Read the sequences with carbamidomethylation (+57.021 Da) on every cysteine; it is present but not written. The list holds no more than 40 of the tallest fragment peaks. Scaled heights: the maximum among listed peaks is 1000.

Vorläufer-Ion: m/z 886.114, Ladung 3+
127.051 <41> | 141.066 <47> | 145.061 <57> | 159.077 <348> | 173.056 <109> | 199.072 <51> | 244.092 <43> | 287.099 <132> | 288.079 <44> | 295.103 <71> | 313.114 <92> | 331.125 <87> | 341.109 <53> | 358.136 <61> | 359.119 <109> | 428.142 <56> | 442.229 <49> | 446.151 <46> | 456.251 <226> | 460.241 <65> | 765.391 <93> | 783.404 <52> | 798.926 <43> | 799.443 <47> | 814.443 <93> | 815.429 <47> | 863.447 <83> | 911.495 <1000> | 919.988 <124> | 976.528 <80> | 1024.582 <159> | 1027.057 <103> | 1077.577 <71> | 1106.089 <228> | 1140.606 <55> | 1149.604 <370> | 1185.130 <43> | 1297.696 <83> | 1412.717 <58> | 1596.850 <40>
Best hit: DGN[Deamidated]ASGTTLLEALDCILPPTRPTDK
Confidence: 0.80
Other contenders: DGNASGTTLLEALDCILPPTRPTDK isolated at M+1, probability 0.15
Deamidation and a 13C precursor both add about 1 Da.
Observed mass: 2655.320 Da
Ions assigned (top candidate): y4 460.241, y7 814.443, y8 911.495, y8(2+) 456.251, y9 1024.582, y11 1297.696, y12 1412.717, y14 1596.850, y14(2+) 798.926, y15(2+) 863.447, y16(2+) 919.988, y17(2+) 976.528, y18(2+) 1027.057, y19(2+) 1077.577, y20(2+) 1106.089, y21(2+) 1149.604, y22(2+) 1185.130, b2 173.056, b3 288.079, b4 359.119, b5 446.151, y4-H2O 442.229, y21-H2O(2+) 1140.606, b4-H2O 341.109, b5-H2O 428.142, a2 145.061, a4 331.125, int. AS-H2O 141.066, int. AS 159.077, int. GN[Deamidated]A 244.092

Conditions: Sample organism: Homo sapiens. Sample details: material: cell line; strain: OVCA433. Digestion protease: trypsin. Method used for fragmentation: HCD.